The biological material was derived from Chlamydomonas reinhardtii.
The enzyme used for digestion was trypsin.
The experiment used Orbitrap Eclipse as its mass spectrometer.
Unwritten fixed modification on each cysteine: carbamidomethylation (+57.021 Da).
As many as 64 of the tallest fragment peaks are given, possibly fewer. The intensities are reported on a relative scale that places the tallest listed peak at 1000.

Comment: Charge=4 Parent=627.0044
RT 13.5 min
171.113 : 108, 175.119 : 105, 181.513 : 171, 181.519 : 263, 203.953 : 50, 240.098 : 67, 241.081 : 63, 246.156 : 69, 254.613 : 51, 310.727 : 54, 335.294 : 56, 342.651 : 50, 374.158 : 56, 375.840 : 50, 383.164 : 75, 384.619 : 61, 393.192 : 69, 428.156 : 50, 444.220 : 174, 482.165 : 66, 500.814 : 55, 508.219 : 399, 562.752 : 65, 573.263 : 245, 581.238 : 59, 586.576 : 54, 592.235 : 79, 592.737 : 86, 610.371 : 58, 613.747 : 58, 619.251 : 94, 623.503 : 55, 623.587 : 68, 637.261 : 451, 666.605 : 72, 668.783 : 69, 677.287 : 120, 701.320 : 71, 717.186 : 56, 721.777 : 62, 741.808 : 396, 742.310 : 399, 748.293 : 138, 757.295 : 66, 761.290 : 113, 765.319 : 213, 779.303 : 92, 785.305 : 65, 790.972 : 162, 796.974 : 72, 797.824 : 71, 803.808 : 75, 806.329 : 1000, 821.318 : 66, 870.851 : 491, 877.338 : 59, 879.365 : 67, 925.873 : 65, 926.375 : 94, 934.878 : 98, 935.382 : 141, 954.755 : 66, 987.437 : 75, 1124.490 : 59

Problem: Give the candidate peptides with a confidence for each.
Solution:
1. VAESAEREDHGGDEEEQEDM[Oxidation]AR | 99%

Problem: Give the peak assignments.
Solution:
  175.119 y1
  246.156 y2
  393.192 y3
  508.219 y4
  254.613 y4(2+)
  637.261 y5
  765.319 y6
  383.164 y6(2+)
  171.113 b2
  987.437 b9
  1124.490 b10
  562.752 b10(2+)
  677.287 b13(2+)
  741.808 b14(2+)
  806.329 b15(2+)
  870.851 b16(2+)
  934.878 b17(2+)
  623.587 b17(3+)
  666.605 b18(3+)
  444.220 y4-64
  573.263 y5-64
  619.251 y5-18
  701.320 y6-64
  748.293 y6-17
  374.158 y6-18(2+)
  877.338 y7-17
  925.873 b17-18(2+)
  926.375 b17-17(2+)
  742.310 b14(2+) isotope
  935.382 b17(2+) isotope

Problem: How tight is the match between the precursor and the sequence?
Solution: The deviation from the calculated m/z of 627.0071 is -4.3 ppm.

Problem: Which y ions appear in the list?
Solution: y1, y2, y3, y4, y5 and y6.

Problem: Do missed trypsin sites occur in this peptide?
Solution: Missed sites: 1, after R7.